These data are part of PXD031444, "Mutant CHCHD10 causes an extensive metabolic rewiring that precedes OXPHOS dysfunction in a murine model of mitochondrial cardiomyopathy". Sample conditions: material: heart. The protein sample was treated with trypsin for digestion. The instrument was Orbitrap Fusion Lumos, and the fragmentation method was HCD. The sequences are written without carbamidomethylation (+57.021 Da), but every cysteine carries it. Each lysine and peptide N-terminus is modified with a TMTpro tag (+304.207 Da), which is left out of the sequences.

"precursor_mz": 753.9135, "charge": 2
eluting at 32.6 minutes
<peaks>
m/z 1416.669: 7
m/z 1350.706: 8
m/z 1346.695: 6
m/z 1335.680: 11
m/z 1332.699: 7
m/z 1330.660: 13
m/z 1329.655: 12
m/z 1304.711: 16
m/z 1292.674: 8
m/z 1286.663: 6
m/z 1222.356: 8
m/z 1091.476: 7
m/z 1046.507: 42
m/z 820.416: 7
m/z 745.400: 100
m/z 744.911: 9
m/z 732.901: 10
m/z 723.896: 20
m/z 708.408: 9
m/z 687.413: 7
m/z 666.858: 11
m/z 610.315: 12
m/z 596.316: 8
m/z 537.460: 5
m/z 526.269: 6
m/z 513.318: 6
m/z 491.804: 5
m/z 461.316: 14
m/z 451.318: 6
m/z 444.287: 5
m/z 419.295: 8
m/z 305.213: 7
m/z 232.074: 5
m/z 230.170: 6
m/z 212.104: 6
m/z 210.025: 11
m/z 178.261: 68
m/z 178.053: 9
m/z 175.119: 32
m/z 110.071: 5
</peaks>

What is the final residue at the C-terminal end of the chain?
Arginine [R].

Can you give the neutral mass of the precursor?
From (m/z − 1.00728) × 2 we get 1505.812 Da.

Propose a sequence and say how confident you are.
RPECFGPALR - near certain, 98%

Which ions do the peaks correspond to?
m/z 175.119: y1
m/z 305.213: whole tag
m/z 461.316: b1
m/z 513.318: y5
m/z 526.269: b6^2
m/z 610.315: b8^2
m/z 666.858: b9^2
m/z 687.413: b3
m/z 744.911: parent-18^2
m/z 745.400: parent-17^2
m/z 820.416: y7
m/z 1046.507: y9
m/z 1304.711: a9
m/z 1332.699: b9

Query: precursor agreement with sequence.
Referenced to the computed m/z of 753.9122, the error is +1.8 ppm.

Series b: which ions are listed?
b1, b3, b6, b8 and b9.

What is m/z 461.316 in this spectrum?
Peak m/z 461.316 -> b1: the first residue (R), charge 1+.

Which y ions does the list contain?
y1, y5, y7 and y9.